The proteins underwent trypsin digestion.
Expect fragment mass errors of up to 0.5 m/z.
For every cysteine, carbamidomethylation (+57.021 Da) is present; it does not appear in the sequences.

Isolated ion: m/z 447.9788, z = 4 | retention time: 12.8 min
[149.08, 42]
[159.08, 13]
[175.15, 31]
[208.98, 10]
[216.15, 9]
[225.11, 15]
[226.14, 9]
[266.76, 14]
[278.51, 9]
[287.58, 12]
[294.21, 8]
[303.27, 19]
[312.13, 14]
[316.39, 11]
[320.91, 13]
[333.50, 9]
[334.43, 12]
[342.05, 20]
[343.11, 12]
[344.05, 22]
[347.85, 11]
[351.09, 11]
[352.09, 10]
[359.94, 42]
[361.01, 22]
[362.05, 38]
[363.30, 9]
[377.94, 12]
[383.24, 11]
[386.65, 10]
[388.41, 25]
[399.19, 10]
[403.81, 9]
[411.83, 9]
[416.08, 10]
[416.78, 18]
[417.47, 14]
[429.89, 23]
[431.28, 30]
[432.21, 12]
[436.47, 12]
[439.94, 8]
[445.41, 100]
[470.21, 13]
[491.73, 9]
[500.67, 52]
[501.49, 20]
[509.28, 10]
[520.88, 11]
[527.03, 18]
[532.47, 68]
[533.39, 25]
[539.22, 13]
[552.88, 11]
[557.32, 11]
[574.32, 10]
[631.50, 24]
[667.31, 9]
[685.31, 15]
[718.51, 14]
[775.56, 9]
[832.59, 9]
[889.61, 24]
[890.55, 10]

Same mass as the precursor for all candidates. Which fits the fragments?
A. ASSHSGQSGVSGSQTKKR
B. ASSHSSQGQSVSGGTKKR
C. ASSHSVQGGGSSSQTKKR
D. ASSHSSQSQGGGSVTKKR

D: ASSHSSQSQGGGSVTKKR.

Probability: 0.99
Explained peaks:
ion	m/z
y9++	445.41
y4	532.47
y6++	359.94
y1	175.15
y3	431.28
y7++	388.41
y4 13C	533.39
y5	631.50
y9	889.61
y2	303.27
b7	685.31
y4++	266.76
y6	718.51
b2	159.08
b5	470.21
b6-H2O or b17+++	539.22
y3 13C	432.21
y5++	316.39
y11++	552.88
b6	557.32
b4	383.24
y9 13C	890.55
y7	775.56
b7-H2O	667.31
y8	832.59